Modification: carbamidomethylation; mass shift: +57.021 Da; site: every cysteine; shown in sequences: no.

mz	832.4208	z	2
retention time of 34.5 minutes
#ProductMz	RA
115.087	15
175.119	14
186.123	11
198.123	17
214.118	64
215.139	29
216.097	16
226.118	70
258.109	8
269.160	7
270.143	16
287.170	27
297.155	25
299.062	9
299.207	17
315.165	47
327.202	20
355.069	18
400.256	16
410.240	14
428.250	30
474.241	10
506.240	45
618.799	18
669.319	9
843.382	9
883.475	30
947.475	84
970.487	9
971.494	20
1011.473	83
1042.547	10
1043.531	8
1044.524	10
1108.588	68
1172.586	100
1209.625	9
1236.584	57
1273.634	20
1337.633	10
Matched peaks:
- 175.119: y1
- 843.382: y6
- 1011.473: y8
- 506.240: y8^2+
- 1236.584: y10
- 618.799: y10^2+
- 1337.633: y11
- 669.319: y11^2+
- 214.118: b3
- 327.202: b4
- 428.250: b5
- 947.475: y8-CH4SO
- 474.241: y8-CH4SO^2+
- 1172.586: y10-CH4SO
- 1273.634: y11-CH4SO
- 410.240: b5-H2O
- 186.123: a3
- 299.207: a4
- 400.256: a5
- 297.155: int. QPA
Interpretation: GGVITPQPAFM[Oxidation]QM[Oxidation]VR
Confidence: 0.90
Mods: oxidation on M11 and oxidation on M13 | Chemical formula: C72H118N20O21S2 | Precursor mass error: +2.9 ppm | Matched intensity: 60% | Order taken from the database: G1-V3, P6-Q7, P8-A9, F10-V14

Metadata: Proteins were digested with trypsin. Spectra were recorded on Q Exactive using HCD fragmentation.